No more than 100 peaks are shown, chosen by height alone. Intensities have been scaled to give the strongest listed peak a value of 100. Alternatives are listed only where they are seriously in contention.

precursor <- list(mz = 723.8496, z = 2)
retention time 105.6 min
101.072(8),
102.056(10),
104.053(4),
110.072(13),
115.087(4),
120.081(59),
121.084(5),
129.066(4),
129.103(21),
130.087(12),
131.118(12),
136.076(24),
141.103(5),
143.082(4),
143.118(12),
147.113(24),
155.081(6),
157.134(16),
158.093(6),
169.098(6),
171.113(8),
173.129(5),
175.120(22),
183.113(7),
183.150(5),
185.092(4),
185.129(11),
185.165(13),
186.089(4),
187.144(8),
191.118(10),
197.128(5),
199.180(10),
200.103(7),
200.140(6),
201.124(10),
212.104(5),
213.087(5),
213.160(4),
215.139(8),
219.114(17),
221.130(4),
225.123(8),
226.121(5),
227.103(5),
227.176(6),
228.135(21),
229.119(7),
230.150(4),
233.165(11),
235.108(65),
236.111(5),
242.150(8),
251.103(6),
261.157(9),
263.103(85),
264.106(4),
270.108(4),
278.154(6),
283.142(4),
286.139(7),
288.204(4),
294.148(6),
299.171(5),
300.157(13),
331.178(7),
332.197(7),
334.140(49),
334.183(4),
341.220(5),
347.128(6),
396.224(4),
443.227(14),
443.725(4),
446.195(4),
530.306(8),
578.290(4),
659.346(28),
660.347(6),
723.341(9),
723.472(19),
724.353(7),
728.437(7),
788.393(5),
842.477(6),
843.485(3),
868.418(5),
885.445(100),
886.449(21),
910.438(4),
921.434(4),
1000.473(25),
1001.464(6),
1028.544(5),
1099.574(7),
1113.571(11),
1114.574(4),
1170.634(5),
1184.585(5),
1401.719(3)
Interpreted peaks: 175.120 is y(1) +R; 288.204 is y(2) +L; 530.306 is y(4) +QN; 659.346 is y(5) +E; 788.393 is y(6) +E; 885.445 is y(7) +P; 443.227 is y(7) 2+; 1000.473 is y(8) +D; 1184.585 is y(10) +AL; 263.103 is b(2) +DF; 334.140 is b(3) +A; 158.093 is y(1)-NH3; 868.418 is y(7)-NH3; 235.108 is a(2); 157.134 is internal-AL-CO; 185.092 is internal-DP-CO; 185.129 is internal-AL; 191.118 is internal-FA-CO; 200.140 is internal-NL-CO; 201.124 is internal-LD-CO; 213.087 is internal-DP; 219.114 is internal-FA; 227.103 is internal-PE; 228.135 is internal-NL; 229.119 is internal-LD; 300.157 is internal-ALD; 332.197 is internal-FAL; 101.072 is Q immonium; 102.056 is E immonium; 120.081 is F immonium; 121.084 is F immonium 13C; 236.111 is a(2) 13C; 264.106 is b(2) 13C; 443.725 is y(7) 2+ 13C; 660.347 is y(5) 13C; 886.449 is y(7) 13C
Top candidate: DFALDPEEQNLR - 99%
Formula: C62H95N17O23
Precursor error: +4.1 ppm
Cleavages seen: 9 of 11
Species: Caenorhabditis elegans
Precursor neutral mass: 1445.685 Da
Residues whose order the peaks leave open: D1-F2, Q9-N10

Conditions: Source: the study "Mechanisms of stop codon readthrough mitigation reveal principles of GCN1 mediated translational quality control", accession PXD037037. The study covers Caenorhabditis elegans and Homo sapiens. Digestion: trypsin. Instrument and fragmentation method: Q Exactive HF, HCD.